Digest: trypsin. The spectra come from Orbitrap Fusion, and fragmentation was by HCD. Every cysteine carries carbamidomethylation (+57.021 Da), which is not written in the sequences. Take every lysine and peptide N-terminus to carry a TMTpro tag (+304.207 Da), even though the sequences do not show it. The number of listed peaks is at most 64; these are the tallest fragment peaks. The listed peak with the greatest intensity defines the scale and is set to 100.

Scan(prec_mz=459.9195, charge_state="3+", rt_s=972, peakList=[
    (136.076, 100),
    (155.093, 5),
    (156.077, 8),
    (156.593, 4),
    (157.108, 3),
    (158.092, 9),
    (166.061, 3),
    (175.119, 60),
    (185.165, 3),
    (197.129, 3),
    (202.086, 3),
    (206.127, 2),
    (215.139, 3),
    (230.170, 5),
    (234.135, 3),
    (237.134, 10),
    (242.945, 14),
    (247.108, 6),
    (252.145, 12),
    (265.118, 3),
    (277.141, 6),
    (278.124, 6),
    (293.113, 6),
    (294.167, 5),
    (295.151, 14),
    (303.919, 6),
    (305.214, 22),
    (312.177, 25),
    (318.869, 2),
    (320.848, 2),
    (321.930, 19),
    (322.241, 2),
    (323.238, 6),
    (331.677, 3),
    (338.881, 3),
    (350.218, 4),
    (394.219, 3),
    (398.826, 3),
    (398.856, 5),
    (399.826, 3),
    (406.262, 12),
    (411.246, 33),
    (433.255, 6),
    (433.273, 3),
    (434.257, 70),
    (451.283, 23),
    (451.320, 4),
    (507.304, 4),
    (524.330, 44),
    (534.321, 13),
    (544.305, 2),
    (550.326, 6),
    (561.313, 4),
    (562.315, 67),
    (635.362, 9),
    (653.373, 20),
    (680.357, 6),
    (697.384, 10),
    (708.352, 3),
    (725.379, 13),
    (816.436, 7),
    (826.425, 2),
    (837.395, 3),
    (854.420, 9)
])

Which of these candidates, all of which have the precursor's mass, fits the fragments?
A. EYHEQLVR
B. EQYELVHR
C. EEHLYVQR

Choice B (EQYELVHR). A count of matched b and y ions gives 2 for A, 12 for B and 2 for C.

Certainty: 0.99
Peak identities: 136.076 imm Y, 156.593 y2++, 157.108 y1-H2O, 158.092 y1-NH3, 175.119 y1, 206.127 y3++, 237.134 int(VH), 265.118 int(YE-CO), 293.113 int(YE), 294.167 y2-H2O, 295.151 y2-NH3, 305.214 whole tag, 312.177 y2, 350.218 int(LVH), 394.219 y3-NH3, 406.262 a1, 411.246 y3, 434.257 b1, 507.304 y4-NH3, 524.330 y4, 534.321 a2, 544.305 b2-H2O, 562.315 b2, 635.362 y5-H2O, 653.373 y5, 697.384 a3, 708.352 b3-NH3, 725.379 b3, 816.436 y6, 826.425 a4, 837.395 b4-NH3, 854.420 b4